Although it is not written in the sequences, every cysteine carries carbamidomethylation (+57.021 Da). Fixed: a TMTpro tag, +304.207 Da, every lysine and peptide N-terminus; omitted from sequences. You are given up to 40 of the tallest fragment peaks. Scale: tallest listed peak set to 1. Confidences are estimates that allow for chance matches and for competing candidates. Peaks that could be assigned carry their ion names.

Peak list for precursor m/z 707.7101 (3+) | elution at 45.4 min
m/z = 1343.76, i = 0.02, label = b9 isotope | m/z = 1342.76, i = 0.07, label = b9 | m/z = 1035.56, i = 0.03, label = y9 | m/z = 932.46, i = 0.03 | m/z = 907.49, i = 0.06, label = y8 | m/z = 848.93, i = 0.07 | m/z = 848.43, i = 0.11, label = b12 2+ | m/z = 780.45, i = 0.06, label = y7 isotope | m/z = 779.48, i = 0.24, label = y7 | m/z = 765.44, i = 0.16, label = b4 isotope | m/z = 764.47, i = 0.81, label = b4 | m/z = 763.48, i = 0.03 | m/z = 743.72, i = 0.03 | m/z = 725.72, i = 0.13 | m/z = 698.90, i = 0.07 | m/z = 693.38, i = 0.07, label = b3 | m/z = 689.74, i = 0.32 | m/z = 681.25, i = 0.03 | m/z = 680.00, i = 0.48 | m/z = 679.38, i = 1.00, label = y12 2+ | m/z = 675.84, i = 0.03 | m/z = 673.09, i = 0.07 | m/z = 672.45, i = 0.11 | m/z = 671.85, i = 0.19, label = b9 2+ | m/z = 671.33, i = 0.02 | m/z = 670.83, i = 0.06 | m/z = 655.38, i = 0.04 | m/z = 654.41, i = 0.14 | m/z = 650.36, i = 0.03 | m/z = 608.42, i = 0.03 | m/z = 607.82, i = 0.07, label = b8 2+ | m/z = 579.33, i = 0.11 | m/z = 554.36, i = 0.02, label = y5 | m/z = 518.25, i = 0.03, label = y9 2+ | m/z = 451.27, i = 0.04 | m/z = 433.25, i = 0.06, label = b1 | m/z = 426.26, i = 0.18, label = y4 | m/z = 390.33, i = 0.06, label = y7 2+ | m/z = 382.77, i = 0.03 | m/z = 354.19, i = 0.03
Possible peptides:
- QPYAPPQQQPQQPGPR [99%]
Elemental formula: C88[13C]7H146N26[15N]2O27 | Calculated mass: 2120.1088 Da | Error: -0.1 ppm | Bond coverage: 8 of 15 | From protein: Multi-component regulatory system-7 (KY5_5716c, A0A291QGX5) | Taxon: Streptomyces formicae | Precursor neutral mass: 2120.108 Da | Order not shown by the fragments: P2-Y3, P5-Q7, P10-Q11, P13-R16

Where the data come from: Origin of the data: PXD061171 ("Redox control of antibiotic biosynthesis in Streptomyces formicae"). The specimen is from Streptomyces formicae. Recorded for this sample: material: whole-cell biomass; medium: SFM agar; time: 5 days growth. Proteins were cut into peptides with trypsin. The spectra come from Orbitrap Eclipse, and fragmentation was by CID. Fragment tolerance: 0.5 m/z.